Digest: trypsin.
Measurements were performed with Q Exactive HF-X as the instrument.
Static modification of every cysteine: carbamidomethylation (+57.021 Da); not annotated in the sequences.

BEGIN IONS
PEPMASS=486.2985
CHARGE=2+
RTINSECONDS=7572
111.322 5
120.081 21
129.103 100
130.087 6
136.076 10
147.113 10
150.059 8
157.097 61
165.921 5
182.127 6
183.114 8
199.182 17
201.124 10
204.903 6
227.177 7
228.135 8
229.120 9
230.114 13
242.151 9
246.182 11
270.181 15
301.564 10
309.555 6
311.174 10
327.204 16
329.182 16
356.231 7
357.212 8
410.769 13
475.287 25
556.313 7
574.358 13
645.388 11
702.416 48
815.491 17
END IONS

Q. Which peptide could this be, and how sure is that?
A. (+43.01)-ILGAVTQVK
Conf.: 0.90
Alternative assignments: none in contention

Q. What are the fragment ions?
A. a1 (129.10), y1-17 (130.09), y1 (147.11), b1 (157.10), int VT-18 (183.11), int VT (201.12), int QV (228.14), int TQ (230.11), int LGA (242.15), y2 (246.18), b2 (270.18), int VTQ-18 (311.17), b3 (327.20), int VTQ (329.18), y3-18 (356.23), y3-17 (357.21), y4 (475.29), y5 (574.36), y6 (645.39), y7 (702.42), y8 (815.49)

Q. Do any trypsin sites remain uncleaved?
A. No.